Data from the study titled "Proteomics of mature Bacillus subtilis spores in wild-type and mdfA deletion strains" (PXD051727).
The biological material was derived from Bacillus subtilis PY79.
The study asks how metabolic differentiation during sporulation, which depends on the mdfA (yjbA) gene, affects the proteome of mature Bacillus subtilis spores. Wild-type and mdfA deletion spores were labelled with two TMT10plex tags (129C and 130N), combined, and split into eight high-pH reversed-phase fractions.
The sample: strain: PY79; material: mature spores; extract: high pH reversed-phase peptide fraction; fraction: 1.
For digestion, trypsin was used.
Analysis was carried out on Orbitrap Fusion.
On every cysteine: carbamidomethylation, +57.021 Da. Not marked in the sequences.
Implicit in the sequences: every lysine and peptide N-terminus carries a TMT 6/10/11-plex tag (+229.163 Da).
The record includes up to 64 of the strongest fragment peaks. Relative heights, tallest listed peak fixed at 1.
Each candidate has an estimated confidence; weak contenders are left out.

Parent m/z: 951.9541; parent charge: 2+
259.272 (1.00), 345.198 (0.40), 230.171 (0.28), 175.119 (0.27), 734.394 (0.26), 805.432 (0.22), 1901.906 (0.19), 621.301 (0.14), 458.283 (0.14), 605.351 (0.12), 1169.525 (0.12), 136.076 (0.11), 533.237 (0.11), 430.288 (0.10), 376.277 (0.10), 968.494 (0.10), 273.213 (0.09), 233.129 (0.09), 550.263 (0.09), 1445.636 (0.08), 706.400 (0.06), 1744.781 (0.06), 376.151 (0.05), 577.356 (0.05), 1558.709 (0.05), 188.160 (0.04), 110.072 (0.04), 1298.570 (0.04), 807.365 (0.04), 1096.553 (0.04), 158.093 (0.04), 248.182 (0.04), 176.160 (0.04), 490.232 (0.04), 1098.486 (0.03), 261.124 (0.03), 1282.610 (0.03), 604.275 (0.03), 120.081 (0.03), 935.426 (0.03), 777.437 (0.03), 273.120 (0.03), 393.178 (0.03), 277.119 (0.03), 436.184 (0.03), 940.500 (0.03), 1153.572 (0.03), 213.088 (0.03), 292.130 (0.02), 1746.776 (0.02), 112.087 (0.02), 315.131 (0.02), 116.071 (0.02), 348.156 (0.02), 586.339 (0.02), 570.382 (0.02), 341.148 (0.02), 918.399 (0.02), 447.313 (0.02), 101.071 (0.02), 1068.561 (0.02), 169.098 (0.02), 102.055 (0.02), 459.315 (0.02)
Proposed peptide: DIFEAYQGEAPYDR, very high, 99%
Modified residues: only the fixed ones | Formula: C83[13C]4H124N19[15N]O28 | Precursor mass error: -3.3 ppm | Bonds covered: 11 of 13 | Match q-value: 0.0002 | Taxon: Bacillus subtilis | Neutral mass: 1901.894 Da | Residues the ladder does not order: P11-D13
Assignments: Imm-Q (101.07) | Imm-E (102.06) | Imm-R-NH3 (112.09) | Imm-F (120.08) | Imm-Y (136.08) | y(1)-NH3 (158.09) | internal AP (169.10) | y(1) (175.12) | intact tag (230.17) | internal PY-CO (233.13) | internal PY (261.12) | y(2)-NH3 (273.12) | internal FE (277.12) | internal YQ (292.13) | internal QGE (315.13) | b(1) (345.20) | internal FEA (348.16) | internal PYD (376.15) | a(2) (430.29) | y(3)-NH3 (436.18) | b(2) (458.28) | y(4)-NH3 (533.24) | y(4) (550.26) | a(3) (577.36) | y(5)-NH3 (604.28) | b(3) (605.35) | y(5) (621.30) | a(4) (706.40) | b(4) (734.39) | a(5) (777.44) | b(5) (805.43) | y(7) (807.37) | y(8)-NH3 (918.40) | y(8) (935.43) | a(6) (940.50) | b(6) (968.49) | a(7) (1068.56) | b(7) (1096.55) | y(9) (1098.49) | b(8) (1153.57) | y(10) (1169.53) | b(9) (1282.61) | y(11) (1298.57) | y(12) (1445.64) | y(13) (1558.71)